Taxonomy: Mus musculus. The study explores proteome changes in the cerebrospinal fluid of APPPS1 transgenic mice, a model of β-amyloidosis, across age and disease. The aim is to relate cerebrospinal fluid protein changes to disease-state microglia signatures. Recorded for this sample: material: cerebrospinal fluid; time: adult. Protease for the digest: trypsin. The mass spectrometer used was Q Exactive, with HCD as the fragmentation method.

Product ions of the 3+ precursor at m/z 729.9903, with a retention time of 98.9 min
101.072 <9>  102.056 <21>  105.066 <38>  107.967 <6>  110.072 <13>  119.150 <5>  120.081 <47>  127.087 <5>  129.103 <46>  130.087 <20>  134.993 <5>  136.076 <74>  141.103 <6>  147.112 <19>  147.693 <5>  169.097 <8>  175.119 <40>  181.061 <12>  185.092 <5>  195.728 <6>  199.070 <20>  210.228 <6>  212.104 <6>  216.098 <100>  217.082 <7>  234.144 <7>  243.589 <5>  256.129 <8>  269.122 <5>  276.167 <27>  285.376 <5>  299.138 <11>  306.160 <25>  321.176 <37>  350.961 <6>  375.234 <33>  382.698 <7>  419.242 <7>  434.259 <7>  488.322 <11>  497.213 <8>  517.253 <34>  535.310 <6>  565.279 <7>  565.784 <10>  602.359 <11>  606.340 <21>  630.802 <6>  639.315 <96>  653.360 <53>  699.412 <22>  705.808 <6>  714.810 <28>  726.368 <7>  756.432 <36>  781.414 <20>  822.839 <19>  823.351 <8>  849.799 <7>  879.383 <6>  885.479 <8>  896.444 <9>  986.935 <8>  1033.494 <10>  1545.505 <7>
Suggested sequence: SQTNLTDC[Trioxidation]PFHDQPHLMR [0.90]
Modified residues: trioxidation on C8; Chemical formula: C90H138N28O32S2; Precursor mass error: +0.8 ppm; Matched intensity: 50%; Protein match: Cystatin-C (Cst3, P21460); Protein positions: 96-113; Protein's organism: Mus musculus; Order not fixed by the main ion series: S1-Q2, T3-N4, T6-D7, P9-F10, P14-H15
Fragment matches:
y1 175.119
y2 306.160
y3 419.242
y5 653.360
y6 781.414
y7 896.444
y8 1033.494
y8++ 517.253
y10++ 639.315
y11++ 714.810
y13++ 822.839
y14++ 879.383
y16++ 986.935
b2 216.098
y6-NH3++ 382.698
y10-NH3++ 630.802
y11-H2O++ 705.808
b2-NH3 199.070
b3-H2O 299.138
internal TD 217.082
internal PFHD 497.213
immonium Q 101.072
immonium H 110.072
immonium F 120.081